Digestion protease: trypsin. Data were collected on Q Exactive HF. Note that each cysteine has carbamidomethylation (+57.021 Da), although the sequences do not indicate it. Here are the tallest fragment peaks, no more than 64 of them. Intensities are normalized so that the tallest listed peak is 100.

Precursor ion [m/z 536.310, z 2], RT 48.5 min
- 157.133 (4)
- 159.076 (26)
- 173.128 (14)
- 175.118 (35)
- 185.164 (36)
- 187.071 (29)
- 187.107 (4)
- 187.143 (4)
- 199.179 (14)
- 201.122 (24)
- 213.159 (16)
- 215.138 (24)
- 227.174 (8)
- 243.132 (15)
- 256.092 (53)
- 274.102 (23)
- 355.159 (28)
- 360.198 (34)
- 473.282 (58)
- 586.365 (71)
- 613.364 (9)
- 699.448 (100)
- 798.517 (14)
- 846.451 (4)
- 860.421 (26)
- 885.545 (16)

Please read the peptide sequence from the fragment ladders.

With m/z 536.310 and charge 2+, the precursor has a neutral mass of 1070.605 Da.

Beginning at water plus a proton (19.018), read the y ions from the C-terminus:
y1 175.118: +156.100 = R
y3 360.198: +185.080 = a mass that would fit A + N, or G + Q
y4 473.282: +113.084 = L/I
y5 586.365: +113.083 = L/I
y6 699.448: +113.083 = L/I
y7 798.517: +99.069 = V
y8 885.545: +87.028 = S
From the final y ion to the whole peptide (MH+): 186.07 = a mass that would fit W, or A + D, or E + G

b ions: N-terminus first, starting mass one proton (1.007):
b(n) 187.071: +186.064 = a mass that would fit W, or A + D, or E + G
b(n) 274.102: +87.031 = S

From these steps alone: <gap 186.064>SVLLL<gap 185.080>R. I and L are not distinguished.

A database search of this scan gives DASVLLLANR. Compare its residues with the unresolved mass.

186.064 = DA (calculated 186.064)
185.080 = AN (calculated 185.080)
The whole peptide comes to 1070.608 Da, against 1070.605 measured.

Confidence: confident
Assigned peaks:
159.076  a2
175.118  y1
185.164  internal-VL-CO
187.071  b2
187.107  internal-SV
199.179  internal-LL-CO
213.159  internal-VL
227.174  internal-LL
256.092  b3-H2O
274.102  b3
355.159  b4-H2O
360.198  y3
473.282  y4
586.365  y5
699.448  y6
798.517  y7
885.545  y8